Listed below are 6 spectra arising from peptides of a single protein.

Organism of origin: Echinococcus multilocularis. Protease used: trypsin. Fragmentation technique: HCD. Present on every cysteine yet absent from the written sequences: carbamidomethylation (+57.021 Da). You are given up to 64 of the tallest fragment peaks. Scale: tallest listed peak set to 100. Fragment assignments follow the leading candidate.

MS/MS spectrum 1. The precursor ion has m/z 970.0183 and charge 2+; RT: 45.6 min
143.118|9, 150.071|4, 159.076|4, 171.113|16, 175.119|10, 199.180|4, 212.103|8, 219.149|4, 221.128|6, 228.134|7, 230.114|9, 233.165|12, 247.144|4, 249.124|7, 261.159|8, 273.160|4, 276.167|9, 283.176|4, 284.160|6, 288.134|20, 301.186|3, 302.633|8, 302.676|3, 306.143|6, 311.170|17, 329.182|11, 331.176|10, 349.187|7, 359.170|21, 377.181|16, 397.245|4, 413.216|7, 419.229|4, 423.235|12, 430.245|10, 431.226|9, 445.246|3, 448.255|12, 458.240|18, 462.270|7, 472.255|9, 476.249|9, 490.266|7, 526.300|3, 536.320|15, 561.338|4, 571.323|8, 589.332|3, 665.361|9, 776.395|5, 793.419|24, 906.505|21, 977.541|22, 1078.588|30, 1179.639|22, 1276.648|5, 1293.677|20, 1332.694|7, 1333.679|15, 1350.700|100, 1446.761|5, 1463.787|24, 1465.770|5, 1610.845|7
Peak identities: 175.119: y1, 276.167: y2, 423.235: y3, 536.320: y4, 665.361: y5, 793.419: y6, 906.505: y7, 977.541: y8, 1078.588: y9, 1179.639: y10, 1293.677: y11, 1350.700: y12, 1463.787: y13, 1610.845: y14, 171.113: b2, 228.134: b3, 329.182: b4, 476.249: b5, 589.332: b6, 776.395: y6-NH3, 1276.648: y11-NH3, 1332.694: y12-H2O, 1333.679: y12-NH3, 1446.761: y13-NH3, 311.170: b4-H2O, 458.240: b5-H2O, 571.323: b6-H2O, 143.118: a2, 301.186: a4, 448.255: a5, 561.338: a6, 159.076: internal GT, 212.103: internal AGT-H2O, 221.128: internal TF-CO, 230.114: internal AGT, 233.165: internal FI-CO, 249.124: internal TF, 261.159: internal FI, 288.134: internal GTF-H2O, 306.143: internal GTF, 377.181: internal AGTF, 419.229: internal GTFI
Top hit: VAGTFIGNTTAIQELFTR
Conf.: 99%

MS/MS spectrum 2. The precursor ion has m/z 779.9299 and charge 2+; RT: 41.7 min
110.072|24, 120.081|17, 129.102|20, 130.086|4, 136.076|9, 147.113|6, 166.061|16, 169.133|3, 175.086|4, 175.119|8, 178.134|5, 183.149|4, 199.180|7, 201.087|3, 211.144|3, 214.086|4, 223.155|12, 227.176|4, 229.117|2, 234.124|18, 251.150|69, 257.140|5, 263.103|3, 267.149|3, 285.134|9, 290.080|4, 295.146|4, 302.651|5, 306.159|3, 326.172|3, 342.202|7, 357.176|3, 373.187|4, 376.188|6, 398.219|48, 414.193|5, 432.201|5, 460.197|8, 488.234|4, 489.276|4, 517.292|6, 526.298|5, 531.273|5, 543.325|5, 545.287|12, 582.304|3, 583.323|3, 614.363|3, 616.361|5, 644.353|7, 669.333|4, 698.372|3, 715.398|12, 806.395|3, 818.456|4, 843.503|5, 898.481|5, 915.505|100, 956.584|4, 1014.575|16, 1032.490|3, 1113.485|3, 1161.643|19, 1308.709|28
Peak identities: 175.119: y1, 543.325: y5, 614.363: y6, 818.456: y8, 915.505: y9, 1014.575: y10, 1161.643: y11, 1308.709: y12, 251.150: b2, 398.219: b3, 545.287: b4, 644.353: b5, 526.298: y5-NH3, 898.481: y9-NH3, 223.155: a2, 517.292: a4, 616.361: a5, 183.149: internal PL-CO, 211.144: internal PL, 257.140: internal HF-CO, 267.149: internal FF-CO, 285.134: internal HF, 295.146: internal FF, 373.187: internal PGFA, 432.201: internal HFF, 531.273: internal HFFV, 583.323: internal PGFAPL, 110.072: H immonium, 120.081: F immonium
Top hit: LHFFVPGFAPLASR
Conf.: 99%

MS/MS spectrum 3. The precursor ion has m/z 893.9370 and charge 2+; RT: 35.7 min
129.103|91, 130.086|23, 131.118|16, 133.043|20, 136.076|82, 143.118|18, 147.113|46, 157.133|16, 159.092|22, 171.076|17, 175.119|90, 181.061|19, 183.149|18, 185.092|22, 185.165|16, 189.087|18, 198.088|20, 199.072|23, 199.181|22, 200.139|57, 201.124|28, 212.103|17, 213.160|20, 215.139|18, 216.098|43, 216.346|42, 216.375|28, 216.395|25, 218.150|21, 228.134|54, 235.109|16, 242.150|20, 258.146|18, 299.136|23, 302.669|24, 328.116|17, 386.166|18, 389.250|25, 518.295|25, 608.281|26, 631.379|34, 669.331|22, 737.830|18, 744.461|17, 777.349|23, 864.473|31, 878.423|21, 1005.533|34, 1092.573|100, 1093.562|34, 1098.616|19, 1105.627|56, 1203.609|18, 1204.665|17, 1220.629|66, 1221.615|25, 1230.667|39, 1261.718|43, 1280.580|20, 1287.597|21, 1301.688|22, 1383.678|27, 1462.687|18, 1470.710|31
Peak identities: 175.119: y1, 389.250: y3, 518.295: y4, 631.379: y5, 744.461: y6, 1005.533: y8, 1092.573: y9, 1220.629: y10, 1383.678: y11, 1470.710: y12, 189.087: b2, 1203.609: y10-NH3, 171.076: b2-H2O, 299.136: b3-H2O, 386.166: b4-H2O, 133.043: C(cam) immonium, 136.076: Y immonium
Top hit: TSQSYQSCTILELTR
Conf.: 99%

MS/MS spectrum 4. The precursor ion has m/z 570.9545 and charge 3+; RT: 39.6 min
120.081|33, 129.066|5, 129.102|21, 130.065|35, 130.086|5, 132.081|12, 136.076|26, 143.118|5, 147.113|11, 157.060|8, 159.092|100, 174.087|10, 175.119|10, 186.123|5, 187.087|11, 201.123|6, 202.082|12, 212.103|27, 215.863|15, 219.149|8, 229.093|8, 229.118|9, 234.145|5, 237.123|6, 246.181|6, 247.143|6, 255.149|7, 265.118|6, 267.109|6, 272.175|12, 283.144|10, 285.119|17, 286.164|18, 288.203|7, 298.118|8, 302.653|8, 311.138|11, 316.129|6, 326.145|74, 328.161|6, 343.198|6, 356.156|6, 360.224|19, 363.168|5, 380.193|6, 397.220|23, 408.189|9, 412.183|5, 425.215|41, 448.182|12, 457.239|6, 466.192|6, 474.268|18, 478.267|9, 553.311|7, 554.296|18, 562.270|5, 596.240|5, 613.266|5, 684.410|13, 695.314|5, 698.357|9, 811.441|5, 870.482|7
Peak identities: 147.113: y1, 246.181: y2, 360.224: y3, 474.268: y4, 286.164: y5^2+, 684.410: y6, 870.482: y7, 202.082: b2, 466.192: b4, 613.266: b5, 129.102: y1-H2O, 130.086: y1-NH3, 343.198: y3-NH3, 457.239: y4-NH3, 554.296: y5-NH3, 285.119: b3-H2O, 448.182: b4-H2O, 596.240: b5-NH3, 174.087: a2, 201.123: internal VE-CO, 212.103: internal PN, 219.149: internal FV-CO, 229.093: internal NN, 229.118: internal VE, 237.123: internal TY-CO, 247.143: internal FV, 265.118: internal TY, 283.144: internal YF-CO, 298.118: internal EW-H2O, 311.138: internal YF, 316.129: internal EW, 326.145: internal PNN, 328.161: internal NNV, 425.215: internal PNNV, 562.270: internal FVEW, 120.081: F immonium, 136.076: Y immonium, 159.092: W immonium
Top hit: NSTYFVEWIPNNVK
Conf.: 99%

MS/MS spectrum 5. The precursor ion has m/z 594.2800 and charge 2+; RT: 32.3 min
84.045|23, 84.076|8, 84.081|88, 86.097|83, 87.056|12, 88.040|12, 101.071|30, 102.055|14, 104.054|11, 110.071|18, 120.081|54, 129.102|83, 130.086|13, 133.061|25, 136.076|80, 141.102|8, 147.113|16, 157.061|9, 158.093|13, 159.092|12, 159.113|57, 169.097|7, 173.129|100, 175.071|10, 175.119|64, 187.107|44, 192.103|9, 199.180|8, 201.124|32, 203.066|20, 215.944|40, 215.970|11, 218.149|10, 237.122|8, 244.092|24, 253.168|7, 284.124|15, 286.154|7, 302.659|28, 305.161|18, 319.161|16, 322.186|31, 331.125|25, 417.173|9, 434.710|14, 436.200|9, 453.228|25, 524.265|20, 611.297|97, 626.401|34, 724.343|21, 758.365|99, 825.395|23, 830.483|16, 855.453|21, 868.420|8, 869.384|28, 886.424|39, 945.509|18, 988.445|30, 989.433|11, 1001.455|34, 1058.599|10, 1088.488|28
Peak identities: 175.119: y1, 322.186: y2, 453.228: y3, 524.265: y4, 611.297: y5, 758.365: y6, 886.424: y7, 1001.455: y8, 1088.488: y9, 187.107: b2, 158.093: y1-NH3, 305.161: y2-NH3, 436.200: y3-NH3, 868.420: y7-H2O, 434.710: y7-H2O^2+, 169.097: b2-H2O, 284.124: b3-H2O, 159.113: a2, 331.125: internal SDQ, 84.045: Q-NH3 immonium, 88.040: D immonium, 101.071: Q immonium, 104.054: M immonium, 120.081: F immonium
Top hit: VSDQFSAMFR
Conf.: 99%

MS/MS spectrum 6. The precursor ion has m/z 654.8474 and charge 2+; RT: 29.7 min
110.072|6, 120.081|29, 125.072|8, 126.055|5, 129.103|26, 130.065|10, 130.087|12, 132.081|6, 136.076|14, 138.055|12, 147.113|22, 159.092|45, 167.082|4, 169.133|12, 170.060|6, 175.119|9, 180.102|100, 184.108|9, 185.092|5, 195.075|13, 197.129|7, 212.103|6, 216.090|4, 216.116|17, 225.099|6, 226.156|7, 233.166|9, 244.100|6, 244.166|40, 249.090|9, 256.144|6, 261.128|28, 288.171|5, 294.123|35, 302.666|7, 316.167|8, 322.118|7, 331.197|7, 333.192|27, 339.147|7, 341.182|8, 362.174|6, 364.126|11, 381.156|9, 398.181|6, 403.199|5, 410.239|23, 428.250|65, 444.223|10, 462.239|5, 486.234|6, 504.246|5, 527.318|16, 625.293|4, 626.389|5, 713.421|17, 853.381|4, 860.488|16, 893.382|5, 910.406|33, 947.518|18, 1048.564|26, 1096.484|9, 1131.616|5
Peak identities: 147.113: y1, 244.166: y2, 331.197: y3, 428.250: y4, 527.318: y5, 626.389: y6, 713.421: y7, 860.488: y8, 947.518: y9, 1048.564: y10, 261.128: b2, 362.174: b3, 129.103: y1-H2O, 130.087: y1-NH3, 226.156: y2-H2O, 410.239: y4-H2O, 197.129: b2-CH4SO, 120.081: F immonium
Top hit: IM(+15.99)TSFSVVPSPK
Conf.: 99%
Another precursor seems to contribute: NPWGNNYEWK, charge 2, m/z 654.29; its peaks: 212.103: b2, 333.192: y2, 398.181: b3, 625.293: y4, 853.381: y6, 910.406: y7, 1096.484: y8

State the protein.
Tubulin beta-3 chain (TUB-3, Q9NFZ5).

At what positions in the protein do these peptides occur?
IMTSFSVVPSPK (163-174), LHFFVPGFAPLASR (263-276), TSQSYQSCTILELTR (277-291), NSTYFVEWIPNNVK (337-350), VAGTFIGNTTAIQELFTR (363-380), VSDQFSAMFR (381-390).

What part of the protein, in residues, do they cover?
83 of 443 residues; coverage 19%.